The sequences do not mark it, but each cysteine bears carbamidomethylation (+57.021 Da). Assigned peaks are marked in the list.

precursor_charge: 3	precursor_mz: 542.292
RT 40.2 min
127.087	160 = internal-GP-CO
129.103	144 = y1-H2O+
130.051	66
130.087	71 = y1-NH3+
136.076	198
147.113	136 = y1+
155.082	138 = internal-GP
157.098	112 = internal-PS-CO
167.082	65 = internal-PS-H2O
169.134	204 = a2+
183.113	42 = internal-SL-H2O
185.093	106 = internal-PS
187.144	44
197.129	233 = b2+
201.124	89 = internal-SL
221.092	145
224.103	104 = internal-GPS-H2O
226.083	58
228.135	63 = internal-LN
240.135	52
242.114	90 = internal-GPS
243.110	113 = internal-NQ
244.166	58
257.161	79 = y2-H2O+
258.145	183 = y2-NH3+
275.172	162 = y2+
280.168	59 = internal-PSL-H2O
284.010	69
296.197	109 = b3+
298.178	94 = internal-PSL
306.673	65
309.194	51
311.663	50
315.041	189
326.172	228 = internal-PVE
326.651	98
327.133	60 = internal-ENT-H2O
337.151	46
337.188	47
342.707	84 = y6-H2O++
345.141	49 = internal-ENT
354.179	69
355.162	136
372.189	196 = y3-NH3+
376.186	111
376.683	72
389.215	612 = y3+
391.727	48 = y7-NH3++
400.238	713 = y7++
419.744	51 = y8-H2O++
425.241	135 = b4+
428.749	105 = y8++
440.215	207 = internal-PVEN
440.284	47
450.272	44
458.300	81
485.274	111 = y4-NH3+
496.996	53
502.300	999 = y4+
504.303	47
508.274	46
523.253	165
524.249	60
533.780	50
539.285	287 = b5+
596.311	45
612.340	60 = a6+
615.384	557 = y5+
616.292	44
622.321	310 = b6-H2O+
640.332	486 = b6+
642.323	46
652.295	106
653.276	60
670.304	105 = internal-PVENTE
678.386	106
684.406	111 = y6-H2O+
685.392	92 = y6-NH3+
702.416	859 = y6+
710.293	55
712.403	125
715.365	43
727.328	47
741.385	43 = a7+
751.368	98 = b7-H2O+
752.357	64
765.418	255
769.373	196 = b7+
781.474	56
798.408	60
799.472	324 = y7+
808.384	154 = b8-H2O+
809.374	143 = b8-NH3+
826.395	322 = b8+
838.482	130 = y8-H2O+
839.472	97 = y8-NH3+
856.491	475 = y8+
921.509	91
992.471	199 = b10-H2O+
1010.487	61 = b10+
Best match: VPVENTEGPSLLNQK [strong, 90%]; alternatively PVVENTEGPSLLNQK [very weak, 10%]
Two adjacent residues could be the other way round.
Modified residues: none
Formula: C70H117N19O25
Bond coverage: 13 of 14
Source protein: Solute carrier family 2, facilitated glucose transporter member 12 (SLC2A12, Q8TD20)
Species: Homo sapiens
Neutral mass: 1623.854 Da

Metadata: The sample was prepared from Homo sapiens. Protease for the digest: trypsin. Precursor fragmentation: HCD.